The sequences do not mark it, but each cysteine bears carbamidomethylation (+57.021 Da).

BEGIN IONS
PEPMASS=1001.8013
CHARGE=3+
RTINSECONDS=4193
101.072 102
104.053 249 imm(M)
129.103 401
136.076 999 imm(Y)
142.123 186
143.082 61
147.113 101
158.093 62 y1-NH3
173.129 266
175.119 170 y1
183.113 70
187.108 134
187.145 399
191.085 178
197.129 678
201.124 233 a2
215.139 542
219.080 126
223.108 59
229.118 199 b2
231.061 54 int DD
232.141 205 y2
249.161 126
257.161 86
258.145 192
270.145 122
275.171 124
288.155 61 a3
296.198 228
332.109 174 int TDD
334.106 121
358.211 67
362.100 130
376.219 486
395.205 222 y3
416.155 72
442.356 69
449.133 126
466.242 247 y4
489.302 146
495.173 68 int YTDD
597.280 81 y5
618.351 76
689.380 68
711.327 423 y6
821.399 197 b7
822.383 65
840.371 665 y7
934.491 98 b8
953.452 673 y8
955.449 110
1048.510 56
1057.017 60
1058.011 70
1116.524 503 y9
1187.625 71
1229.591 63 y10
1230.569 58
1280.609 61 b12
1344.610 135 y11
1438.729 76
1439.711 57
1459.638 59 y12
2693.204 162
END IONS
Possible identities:
  IDSYDKVLGTGMYTDDLYLENMAYGR	99%
Modified residues: none
Elemental formula: C132H199N31O45S2
Matched intensity: 48%
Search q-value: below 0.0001
Probable second peptide in the scan: ITVSMDDMSSGAMQINHAVQEAAEITQK [z=3] - y1 (147.113); b2 (215.139); y2 (275.171); y3 (376.219); y4 (489.302); y5 (618.351); y6 (689.380); y11 (1187.625); y13 (1438.729)

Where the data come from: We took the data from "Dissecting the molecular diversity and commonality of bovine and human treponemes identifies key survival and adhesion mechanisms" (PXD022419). Experimental condition: material: cell pellet. The enzyme used for digestion was trypsin. MS instrument: Q Exactive.